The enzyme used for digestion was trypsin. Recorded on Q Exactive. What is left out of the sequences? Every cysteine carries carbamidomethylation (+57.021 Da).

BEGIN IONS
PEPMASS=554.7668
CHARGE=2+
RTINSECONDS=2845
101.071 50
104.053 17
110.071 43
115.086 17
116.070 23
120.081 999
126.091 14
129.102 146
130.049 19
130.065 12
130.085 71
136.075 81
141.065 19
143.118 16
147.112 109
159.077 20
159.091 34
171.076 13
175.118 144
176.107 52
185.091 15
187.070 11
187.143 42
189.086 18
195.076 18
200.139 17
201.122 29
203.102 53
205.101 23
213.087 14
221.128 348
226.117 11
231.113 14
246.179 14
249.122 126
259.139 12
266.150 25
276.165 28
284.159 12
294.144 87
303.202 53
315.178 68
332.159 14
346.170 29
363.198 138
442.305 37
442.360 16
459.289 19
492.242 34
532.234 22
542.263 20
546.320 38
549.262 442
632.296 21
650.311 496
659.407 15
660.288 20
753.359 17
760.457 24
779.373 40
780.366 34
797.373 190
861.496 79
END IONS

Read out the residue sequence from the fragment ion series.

The precursor is at m/z 554.7668, its charge is 2+, and its neutral mass is 1107.519 Da.

Beginning at water plus a proton (19.018), read the y ions from the C-terminus:
y1 175.118: +156.100 = R
y2 276.165: +101.047 = T
y3 363.198: +87.033 = S
y4 492.242: +129.044 = E
y5 549.262: +57.020 = G
y6 650.311: +101.049 = T
y7 797.373: +147.062 = F
What is left from the last y ion to MH+: 311.15 = an unresolved gap

Combined: [gap 311.15]FTGESTR. These steps give only the mass of each gap.

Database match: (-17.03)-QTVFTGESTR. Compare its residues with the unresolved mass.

- (-17.03)-QTV: calculated 311.148, observed 311.15
Whole peptide: calculated 1107.520 Da, measured 1107.519.

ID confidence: 0.99
Assignments:
101.071 imm(Q)
120.081 imm(F)
141.065 internal TG-18
159.077 internal TG
171.076 internal ST-18
175.118 y1
185.091 a2
187.070 internal GE
189.086 internal ST
195.076 b2-18
201.122 internal TV
213.087 b2
259.139 y2-17
276.165 y2
284.159 a3
294.144 b3-18
346.170 y3-17
363.198 y3
492.242 y4
532.234 y5-17
542.263 b5-18
549.262 y5
632.296 y6-18
650.311 y6
779.373 y7-18
797.373 y7
Likely co-fragmented peptide: TFTTLSGVGVK [z=2] - y1 147.112, y2 246.179, b2 249.122, y3 303.202, y5 459.289, y7 659.407, y8 760.457